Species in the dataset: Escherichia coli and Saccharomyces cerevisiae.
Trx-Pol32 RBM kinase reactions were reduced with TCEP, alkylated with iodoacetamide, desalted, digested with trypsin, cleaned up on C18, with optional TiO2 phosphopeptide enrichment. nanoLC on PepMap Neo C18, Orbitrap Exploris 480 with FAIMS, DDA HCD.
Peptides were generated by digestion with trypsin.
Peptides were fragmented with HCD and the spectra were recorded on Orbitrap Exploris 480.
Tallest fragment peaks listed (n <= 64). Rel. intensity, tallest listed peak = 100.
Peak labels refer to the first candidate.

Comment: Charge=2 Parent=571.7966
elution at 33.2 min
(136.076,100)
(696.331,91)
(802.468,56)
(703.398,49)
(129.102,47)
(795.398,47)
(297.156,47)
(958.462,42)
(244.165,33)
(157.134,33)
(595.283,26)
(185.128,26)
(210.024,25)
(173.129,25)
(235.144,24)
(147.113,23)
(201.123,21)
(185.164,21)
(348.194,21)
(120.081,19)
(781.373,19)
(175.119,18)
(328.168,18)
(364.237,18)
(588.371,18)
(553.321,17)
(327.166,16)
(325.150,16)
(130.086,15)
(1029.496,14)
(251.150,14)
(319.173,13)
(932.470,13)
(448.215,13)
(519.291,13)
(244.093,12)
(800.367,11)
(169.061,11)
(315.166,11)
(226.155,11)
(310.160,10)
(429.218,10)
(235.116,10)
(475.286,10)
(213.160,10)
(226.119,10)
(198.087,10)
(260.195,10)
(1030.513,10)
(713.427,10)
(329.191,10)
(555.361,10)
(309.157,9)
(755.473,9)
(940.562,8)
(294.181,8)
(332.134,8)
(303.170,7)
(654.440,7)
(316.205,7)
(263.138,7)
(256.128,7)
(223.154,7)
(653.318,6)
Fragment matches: 175.119 (y1), 319.173 (y3), 448.215 (y4), 595.283 (y5), 696.331 (y6), 795.398 (y7), 958.462 (y8), 1029.496 (y9), 185.128 (b2), 348.194 (b3), 157.134 (a2), 120.081 (F immonium), 136.076 (Y immonium)
Matches:
#1 LAYVTFESGR | 0.99
Molecular formula: C52H79N13O16
Intensity explained: 36%
Cleavages seen: 8 of 9
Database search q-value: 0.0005
Protein: Tol-Pal system protein TolB (tolB, P0A857)
Measured neutral mass: 1141.579 Da
Order not fixed by the main ion series: S8-G9